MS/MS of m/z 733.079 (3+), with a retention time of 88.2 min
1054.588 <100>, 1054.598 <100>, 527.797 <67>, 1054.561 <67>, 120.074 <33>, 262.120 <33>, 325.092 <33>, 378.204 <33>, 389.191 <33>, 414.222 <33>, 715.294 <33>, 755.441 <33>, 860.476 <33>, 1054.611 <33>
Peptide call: M[+15.9949]AAVPLVGAAFVPPVSVETVAR [uncertain]
Assigned peaks: 1054.59 y10, 527.80 y10 2+, 262.12 a3, 389.19 b4, 860.48 y8

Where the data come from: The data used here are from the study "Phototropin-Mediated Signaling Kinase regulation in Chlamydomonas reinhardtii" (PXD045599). Sample origin: Chlamydomonas reinhardtii. Digestion protease: trypsin. Spectra from TripleTOF 5600.